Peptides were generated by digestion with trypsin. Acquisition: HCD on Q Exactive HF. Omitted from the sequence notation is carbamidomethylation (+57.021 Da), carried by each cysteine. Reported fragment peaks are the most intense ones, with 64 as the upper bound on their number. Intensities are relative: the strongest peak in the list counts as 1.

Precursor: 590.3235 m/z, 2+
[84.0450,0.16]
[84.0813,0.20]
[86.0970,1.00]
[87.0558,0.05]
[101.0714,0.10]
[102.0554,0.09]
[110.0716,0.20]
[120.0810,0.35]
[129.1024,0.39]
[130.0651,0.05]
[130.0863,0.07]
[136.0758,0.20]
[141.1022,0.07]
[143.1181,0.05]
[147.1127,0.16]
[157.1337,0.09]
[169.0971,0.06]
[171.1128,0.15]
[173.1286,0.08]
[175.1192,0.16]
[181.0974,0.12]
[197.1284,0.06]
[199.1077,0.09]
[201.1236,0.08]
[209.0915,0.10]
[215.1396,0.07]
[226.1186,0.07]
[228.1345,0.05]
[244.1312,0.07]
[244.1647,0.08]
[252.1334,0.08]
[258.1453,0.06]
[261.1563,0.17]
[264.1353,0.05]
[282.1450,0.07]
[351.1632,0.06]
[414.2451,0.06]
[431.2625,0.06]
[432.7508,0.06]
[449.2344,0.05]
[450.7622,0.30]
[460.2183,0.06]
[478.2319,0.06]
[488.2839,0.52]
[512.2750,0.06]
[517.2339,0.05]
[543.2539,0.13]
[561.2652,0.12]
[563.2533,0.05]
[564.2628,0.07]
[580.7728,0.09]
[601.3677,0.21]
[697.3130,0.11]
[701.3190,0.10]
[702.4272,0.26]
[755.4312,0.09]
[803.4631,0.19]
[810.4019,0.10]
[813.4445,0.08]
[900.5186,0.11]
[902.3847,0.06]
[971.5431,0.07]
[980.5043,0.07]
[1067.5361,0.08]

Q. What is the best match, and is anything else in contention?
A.
1) [-17.0265]-QPAPTTIGGLNK (99%)

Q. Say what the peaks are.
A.
84.0450 a1
84.0813 imm K-NH3
86.0970 imm L/I
87.0558 imm N
101.0714 imm Q
129.1024 y1-H2O
130.0863 y1-NH3
141.1022 internal PA-CO
143.1181 internal IG-CO
147.1127 y1
169.0971 internal PA
171.1128 internal IG
181.0974 a2
197.1284 internal TI-H2O
199.1077 internal PT
209.0915 b2
215.1396 internal TI
228.1345 internal LN
244.1312 y2-NH3
252.1334 a3
261.1563 y2
431.2625 y4
450.7622 y9^2
460.2183 b5-H2O
478.2319 b5
488.2839 y5
561.2652 b6-H2O
601.3677 y6
803.4631 y8
900.5186 y9

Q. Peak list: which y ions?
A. y1, y2, y4, y5, y6, y8 and y9.

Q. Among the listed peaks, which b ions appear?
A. b2 and b5.

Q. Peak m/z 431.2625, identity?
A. The ion at m/z 431.2625 is y4, corresponding to the last 4 residues (GLNK), charge 1+.